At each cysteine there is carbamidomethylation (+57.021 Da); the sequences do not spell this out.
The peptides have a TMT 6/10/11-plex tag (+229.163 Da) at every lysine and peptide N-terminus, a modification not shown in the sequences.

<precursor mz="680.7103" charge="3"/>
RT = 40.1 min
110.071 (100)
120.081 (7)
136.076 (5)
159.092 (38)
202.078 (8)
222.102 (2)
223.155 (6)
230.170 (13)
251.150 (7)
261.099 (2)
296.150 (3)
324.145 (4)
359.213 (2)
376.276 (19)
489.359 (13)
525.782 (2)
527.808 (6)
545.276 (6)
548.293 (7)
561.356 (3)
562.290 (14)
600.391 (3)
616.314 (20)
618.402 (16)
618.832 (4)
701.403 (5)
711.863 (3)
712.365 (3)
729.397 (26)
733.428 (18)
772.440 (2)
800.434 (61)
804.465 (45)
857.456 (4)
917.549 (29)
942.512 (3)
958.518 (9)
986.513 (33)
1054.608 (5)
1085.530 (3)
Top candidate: EGEAIAWHLADELK, 0.99
Precursor mass error: -0.1 ppm
Backbone bonds with an ion: 12 of 13
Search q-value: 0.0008
Source protein: DNA topoisomerase 1 (topA, A0AAD0YXC6)
Identified fragments:
110.071 → imm H
800.434 → b6
804.465 → y5
159.092 → imm W
986.513 → b7
917.549 → y6
729.397 → b5
616.314 → b4
376.276 → y1
733.428 → y4
618.402 → y3
562.290 → b8++
489.359 → y2
230.170 → cleaved tag
958.518 → a7
251.150 → HL internal
223.155 → HL-CO internal
545.276 → b3
527.808 → y7++
1054.608 → y7
701.403 → a5
618.832 → b9++
324.145 → WH internal
712.365 → b11++ isotope
600.391 → y3-H2O
296.150 → WH-CO internal
711.863 → b11++
359.213 → b1
772.440 → a6

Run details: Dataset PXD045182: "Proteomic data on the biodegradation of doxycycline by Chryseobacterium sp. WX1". Origin (species): Chryseobacterium sp. P567. Sample details: strain: WX1; material: cells; time: 24 h; medium: doxycycline degradation medium. The digestion used trypsin. The instrument was Orbitrap Exploris 480, and the fragmentation method was HCD.